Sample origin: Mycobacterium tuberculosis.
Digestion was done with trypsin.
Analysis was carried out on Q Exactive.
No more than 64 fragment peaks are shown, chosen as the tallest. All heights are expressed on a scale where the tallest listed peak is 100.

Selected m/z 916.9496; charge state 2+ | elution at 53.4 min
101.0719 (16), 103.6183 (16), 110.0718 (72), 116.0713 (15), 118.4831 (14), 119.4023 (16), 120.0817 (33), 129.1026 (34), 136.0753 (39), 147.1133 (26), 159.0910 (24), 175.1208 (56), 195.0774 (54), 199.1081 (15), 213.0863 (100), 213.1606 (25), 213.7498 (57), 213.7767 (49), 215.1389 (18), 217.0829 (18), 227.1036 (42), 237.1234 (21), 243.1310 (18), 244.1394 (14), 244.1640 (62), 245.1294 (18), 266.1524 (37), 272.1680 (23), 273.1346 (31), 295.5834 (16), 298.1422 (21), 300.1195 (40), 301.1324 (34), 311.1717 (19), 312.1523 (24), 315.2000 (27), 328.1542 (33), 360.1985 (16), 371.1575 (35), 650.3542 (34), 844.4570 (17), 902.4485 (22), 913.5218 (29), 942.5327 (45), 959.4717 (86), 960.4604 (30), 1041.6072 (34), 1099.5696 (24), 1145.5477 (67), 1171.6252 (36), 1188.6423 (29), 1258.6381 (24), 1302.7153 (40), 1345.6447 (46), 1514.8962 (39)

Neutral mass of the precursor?
The m/z less the proton mass (1.00728), all multiplied by 2, is 1831.885 Da.

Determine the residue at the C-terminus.
Arginine, i.e. R.

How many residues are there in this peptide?
Number of residues: 17.

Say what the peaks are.
- 175.12: y1 +R
- 650.35: y6
- 902.45: y8 +HD
- 959.47: y9 +G
- 1145.55: y10 +W
- 1258.64: y11 +L
- 1345.64: y12 +S
- 217.08: b2 +ES
- 300.12: b3-18
- 371.16: b4-18
- 110.07: imm H
- 120.08: imm F
- 159.09: imm W

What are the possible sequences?
ESTAVSLWGHDFTVGAR
Estimated probability: 99%
Other possibilities: -

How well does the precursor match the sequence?
Theoretical m/z = 916.9499, thus error = -0.4 ppm.

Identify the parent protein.
Iron-dependent extradiol dioxygenase (hsaC, P9WNW7), residues 283 to 299.

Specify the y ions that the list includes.
y1, y6, y8, y9, y10, y11 and y12.

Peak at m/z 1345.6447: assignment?
For m/z 1345.6447, the assignment is y12: the last 12 residues (SLWGHDFTVGAR), charge 1+.